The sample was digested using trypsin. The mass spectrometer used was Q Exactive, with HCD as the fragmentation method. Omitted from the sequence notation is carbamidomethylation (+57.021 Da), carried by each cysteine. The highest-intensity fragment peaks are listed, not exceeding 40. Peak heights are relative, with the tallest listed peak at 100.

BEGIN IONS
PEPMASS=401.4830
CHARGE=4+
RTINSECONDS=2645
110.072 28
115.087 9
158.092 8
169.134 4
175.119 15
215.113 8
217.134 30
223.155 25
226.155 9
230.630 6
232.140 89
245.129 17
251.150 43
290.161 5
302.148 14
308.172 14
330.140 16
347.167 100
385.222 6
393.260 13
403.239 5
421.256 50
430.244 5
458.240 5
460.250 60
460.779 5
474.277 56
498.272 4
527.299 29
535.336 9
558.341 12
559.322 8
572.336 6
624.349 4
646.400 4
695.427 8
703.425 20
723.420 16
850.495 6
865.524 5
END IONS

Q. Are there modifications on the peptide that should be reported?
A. Yes, the peptide carries deamidation on N13.

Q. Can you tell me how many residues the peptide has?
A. 15 amino acid residues.

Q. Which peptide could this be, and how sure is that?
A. HLGIPKPFGPVIN[Deamidated]GR (prob. 0.99)

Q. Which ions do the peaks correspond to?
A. 175.119 y1; 232.140 y2; 347.167 y3; 460.250 y4; 230.630 y4 2+; 559.322 y5; 251.150 b2; 308.172 b3; 421.256 b4; 646.400 b6; 474.277 b9 2+; 572.336 b11 2+; 158.092 y1-NH3; 215.113 y2-NH3; 330.140 y3-NH3; 290.161 b3-H2O; 223.155 a2; 393.260 a4; 217.134 int PF-CO; 226.155 int PK; 245.129 int PF; 302.148 int PFG; 430.244 int KPFG; 498.272 int PFGPV; 527.299 int PKPFG; 624.349 int PKPFGP; 110.072 immonium H

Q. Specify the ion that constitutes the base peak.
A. The ion at m/z 347.167 is y3, corresponding to the last 3 residues (NGR), charge 1+.